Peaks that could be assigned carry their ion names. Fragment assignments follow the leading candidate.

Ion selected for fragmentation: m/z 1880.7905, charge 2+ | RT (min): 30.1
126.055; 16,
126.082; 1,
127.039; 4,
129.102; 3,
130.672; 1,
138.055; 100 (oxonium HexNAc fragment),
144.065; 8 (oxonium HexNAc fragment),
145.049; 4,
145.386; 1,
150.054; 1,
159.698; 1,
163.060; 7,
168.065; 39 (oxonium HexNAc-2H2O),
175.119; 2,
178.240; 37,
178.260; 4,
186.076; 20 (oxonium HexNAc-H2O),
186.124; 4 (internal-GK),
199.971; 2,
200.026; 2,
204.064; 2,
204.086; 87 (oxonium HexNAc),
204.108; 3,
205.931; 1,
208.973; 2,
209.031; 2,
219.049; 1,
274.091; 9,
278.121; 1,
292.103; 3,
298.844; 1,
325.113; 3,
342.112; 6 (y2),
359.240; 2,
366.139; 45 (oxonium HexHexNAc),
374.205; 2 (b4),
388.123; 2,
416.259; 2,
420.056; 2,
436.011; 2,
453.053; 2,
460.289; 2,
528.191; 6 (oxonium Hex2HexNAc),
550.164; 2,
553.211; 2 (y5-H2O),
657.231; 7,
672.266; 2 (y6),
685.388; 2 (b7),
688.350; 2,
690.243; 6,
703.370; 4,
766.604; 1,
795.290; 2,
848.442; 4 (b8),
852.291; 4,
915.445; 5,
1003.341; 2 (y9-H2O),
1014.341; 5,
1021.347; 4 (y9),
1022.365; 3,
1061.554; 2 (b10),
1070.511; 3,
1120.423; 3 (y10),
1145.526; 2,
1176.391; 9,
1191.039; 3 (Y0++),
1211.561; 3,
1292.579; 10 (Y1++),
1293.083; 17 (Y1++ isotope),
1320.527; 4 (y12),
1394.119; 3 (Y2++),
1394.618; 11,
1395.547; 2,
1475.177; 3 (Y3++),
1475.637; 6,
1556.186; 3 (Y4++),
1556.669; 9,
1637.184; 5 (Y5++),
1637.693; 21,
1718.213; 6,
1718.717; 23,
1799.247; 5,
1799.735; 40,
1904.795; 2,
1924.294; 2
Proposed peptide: STGKPTLYNVSLVM(+15.99)SDTAGTC(+57.02)Y, glycosylated (about 1378 Da of glycan, composition uncertain), taking the precursor as the M+1 isotope peak - 90%
Measured neutral mass: 3759.566 Da

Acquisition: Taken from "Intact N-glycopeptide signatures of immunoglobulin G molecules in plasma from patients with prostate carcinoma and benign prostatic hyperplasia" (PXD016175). Recorded for this sample: organism: Homo sapiens; material: blood plasma, purified IgG; clinical group: benign prostatic hyperplasia; extract: HILIC N-glycopeptide enrichment. The protease here was trypsin. Data were collected with HCD fragmentation on Orbitrap Fusion Lumos.